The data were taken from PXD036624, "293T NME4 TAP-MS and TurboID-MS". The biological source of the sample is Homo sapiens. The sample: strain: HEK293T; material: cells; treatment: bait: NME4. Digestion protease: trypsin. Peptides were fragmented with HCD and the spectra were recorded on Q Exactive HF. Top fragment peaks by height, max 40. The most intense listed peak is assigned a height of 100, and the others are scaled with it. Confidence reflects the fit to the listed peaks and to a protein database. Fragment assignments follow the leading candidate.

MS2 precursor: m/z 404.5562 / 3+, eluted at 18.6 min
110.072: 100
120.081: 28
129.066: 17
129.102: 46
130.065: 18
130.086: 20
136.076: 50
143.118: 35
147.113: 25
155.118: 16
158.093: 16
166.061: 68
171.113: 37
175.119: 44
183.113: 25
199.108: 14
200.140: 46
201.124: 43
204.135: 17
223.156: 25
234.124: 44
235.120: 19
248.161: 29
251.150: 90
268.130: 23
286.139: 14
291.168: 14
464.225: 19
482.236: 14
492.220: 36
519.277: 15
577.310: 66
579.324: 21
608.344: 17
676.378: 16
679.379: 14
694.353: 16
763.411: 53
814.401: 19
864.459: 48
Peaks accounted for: 175.12 y1 +R | 464.23 y4 +S[Dehydrated]GY | 577.31 y5 +I | 676.38 y6 +V | 763.41 y7 +S | 864.46 y8 +T | 251.15 b2 +IH | 519.28 b10++ | 158.09 y1-NH3 | 223.16 a2 | 155.12 IS[Dehydrated]-CO internal | 171.11 PT-CO internal | 183.11 IS[Dehydrated] internal | 199.11 PT internal | 235.12 HP internal | 268.13 PTS-H2O internal | 286.14 PTS internal | 110.07 immonium H | 136.08 immonium Y
Candidate: IHPTSVIS[Dehydrated]GYR
Posterior probability: 80%
Measured neutral mass: 1210.647 Da